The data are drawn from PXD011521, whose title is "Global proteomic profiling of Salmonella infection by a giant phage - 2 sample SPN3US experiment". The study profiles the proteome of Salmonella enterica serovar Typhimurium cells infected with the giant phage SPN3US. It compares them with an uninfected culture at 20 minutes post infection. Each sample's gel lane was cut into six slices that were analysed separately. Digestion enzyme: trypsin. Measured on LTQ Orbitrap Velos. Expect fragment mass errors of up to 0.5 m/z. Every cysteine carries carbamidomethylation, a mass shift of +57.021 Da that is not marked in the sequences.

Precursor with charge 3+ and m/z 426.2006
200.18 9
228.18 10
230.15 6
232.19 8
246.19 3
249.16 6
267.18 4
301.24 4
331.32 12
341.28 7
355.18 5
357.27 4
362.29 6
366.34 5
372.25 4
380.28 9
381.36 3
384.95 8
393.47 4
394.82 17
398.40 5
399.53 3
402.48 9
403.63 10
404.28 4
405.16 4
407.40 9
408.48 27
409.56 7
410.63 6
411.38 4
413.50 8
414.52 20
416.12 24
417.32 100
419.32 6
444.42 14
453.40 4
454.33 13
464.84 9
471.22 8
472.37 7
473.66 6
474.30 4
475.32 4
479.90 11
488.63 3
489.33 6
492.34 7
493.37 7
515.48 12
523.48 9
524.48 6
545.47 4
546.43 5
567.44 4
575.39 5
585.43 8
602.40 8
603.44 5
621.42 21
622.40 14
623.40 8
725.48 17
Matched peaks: y2 at 232.19, y3 at 331.32, y4 at 402.48, y5 at 489.33, y6 at 546.43, b2 at 230.15, b3 at 301.24, b4 at 372.25, b5 at 471.22, b6 at 602.40, b11²⁺ at 523.48, b5-NH3 at 454.33, b10-H2O²⁺ at 464.84, b8²⁺ or y8-H2O²⁺ at 394.82
Proposed sequence: DNAAVMEGSAVGR
Probability correct: 99%
Molecular formula: C50H85N17O20S
Precursor error: -6.1 ppm
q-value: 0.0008